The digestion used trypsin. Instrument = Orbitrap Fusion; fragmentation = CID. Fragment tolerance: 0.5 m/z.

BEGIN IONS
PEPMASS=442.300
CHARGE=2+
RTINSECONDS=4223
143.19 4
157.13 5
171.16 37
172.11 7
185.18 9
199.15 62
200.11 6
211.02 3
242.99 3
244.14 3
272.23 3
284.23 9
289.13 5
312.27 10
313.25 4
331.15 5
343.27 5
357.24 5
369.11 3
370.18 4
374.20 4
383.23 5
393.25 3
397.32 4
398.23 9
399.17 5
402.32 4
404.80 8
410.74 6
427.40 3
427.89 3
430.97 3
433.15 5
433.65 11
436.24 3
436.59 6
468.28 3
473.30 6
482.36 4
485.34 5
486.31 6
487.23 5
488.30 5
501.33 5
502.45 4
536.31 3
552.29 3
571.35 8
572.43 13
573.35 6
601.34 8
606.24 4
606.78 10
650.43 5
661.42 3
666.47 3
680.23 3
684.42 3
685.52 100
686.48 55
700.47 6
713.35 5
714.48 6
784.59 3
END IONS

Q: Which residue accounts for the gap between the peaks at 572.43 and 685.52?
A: The spacing of 113.09 matches leucine or isoleucine (L/I), whose residue mass is 113.08.

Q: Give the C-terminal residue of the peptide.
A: The residue is lysine (K).

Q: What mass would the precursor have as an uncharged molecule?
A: 882.585 Da; that is (m/z − 1.00728) times 2.

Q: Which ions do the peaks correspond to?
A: a2 171.16, b2 199.15, y3-NH3 272.23, a3 284.23, y3 289.13, b3 312.27, b4 383.23, y4 402.32, p-H2O²⁺ 433.65, b5 482.36, y5 501.33, y6 572.43, y6 iso1 573.35, b7 666.47, y7 685.52, y7 iso1 686.48, y8 784.59

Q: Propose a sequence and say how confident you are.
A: VVLAVLAAK
Certainty: near certain

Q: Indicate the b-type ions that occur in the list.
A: b2, b3, b4, b5 and b7.

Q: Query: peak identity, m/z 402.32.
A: The ion y4 gives the peak at m/z 402.32; it corresponds to the last 4 residues (LAAK), charge 1+.